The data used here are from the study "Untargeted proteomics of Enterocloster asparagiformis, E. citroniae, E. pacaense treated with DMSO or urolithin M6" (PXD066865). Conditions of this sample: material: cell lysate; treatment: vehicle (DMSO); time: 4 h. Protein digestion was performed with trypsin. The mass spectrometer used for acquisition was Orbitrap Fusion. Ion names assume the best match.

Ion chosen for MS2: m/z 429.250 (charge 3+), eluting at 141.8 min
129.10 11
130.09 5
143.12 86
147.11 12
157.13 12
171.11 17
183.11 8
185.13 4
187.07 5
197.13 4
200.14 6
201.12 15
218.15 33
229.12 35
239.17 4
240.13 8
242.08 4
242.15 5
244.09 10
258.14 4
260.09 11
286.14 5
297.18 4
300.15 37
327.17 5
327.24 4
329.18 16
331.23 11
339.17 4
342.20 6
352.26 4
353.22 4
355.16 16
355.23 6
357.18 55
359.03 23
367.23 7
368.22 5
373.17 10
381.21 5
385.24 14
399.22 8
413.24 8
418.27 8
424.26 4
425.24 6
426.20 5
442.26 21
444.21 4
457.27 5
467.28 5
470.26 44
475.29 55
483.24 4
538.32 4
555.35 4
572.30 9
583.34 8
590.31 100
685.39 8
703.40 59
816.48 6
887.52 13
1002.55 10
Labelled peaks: 147.11 y1 | 218.15 y2 | 331.23 y3 | 418.27 y4 | 475.29 y5 | 590.31 y6 | 703.40 y7 | 816.48 y8 | 887.52 y9 | 1002.55 y10 | 171.11 b2 | 399.22 b4 | 470.26 b5 | 583.34 b6 | 129.10 y1-H2O | 130.09 y1-NH3 | 200.14 y2-H2O | 201.12 y2-NH3 | 457.27 y5-H2O | 572.30 y6-H2O | 685.39 y7-H2O | 381.21 b4-H2O | 143.12 a2 | 442.26 a5 | 555.35 a6 | 157.13 internal AI-CO | 185.13 internal AI | 187.07 internal DA | 229.12 internal ID | 240.13 internal GSI-H2O | 242.08 internal DGS-H2O | 258.14 internal GSI | 260.09 internal DGS | 286.14 internal LDG | 300.15 internal IDA | 329.18 internal GSIA | 342.20 internal IID | 373.17 internal LDGS | 413.24 internal IIDA
Sequences that fit:
1) GIIDAILDGSIAK [99%]
Chemical formula: C57H100N14O19 | Monoisotopic mass: 1284.7289 Da | Explained intensity: 77% | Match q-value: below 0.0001 | Measured neutral mass: 1284.728 Da